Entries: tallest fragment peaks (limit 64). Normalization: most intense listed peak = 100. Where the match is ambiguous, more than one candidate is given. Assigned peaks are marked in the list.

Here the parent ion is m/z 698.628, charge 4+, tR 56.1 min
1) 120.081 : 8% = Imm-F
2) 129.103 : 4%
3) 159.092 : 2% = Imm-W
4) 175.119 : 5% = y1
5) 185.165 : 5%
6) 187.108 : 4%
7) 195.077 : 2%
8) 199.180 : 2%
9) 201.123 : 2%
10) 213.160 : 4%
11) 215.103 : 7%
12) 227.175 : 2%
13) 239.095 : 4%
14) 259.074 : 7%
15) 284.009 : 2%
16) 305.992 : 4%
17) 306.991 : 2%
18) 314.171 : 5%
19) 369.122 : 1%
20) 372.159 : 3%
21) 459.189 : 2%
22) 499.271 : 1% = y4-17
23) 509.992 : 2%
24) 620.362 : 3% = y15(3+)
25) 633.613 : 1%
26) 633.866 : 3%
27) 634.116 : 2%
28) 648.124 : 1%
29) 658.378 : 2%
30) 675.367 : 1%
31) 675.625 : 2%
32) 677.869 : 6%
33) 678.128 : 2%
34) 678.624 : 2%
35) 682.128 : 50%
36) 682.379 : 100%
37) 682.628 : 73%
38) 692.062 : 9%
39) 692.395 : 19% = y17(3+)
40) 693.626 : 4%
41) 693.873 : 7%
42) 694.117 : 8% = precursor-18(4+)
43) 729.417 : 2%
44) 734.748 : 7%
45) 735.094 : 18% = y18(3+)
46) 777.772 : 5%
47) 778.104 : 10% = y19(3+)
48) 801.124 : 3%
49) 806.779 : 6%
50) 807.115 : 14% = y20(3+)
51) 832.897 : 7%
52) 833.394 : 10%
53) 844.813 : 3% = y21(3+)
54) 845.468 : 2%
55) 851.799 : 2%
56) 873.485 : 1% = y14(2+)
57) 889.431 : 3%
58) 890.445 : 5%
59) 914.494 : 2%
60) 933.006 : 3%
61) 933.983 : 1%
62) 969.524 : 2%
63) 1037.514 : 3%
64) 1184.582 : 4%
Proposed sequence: QMLSEKTN[+0.9840]LSLLRISNWFINARR, probability 35%; Q[+0.9840]MLSEKTNLSLLRISNWFINARR, probability 25%; QMLSEKTNLSLLRISNWFINARR isolated at M+1, probability 20%; QMLSEKTNLSLLRISN[+0.9840]WFINARR, probability 10%
Source protein: Homeobox protein TGIF2LY (TGIF2LY, Q8IUE0)
Position in protein: 84-106

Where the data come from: Biological source: Homo sapiens. The enzyme used for digestion was trypsin. Which fragmentation method? HCD.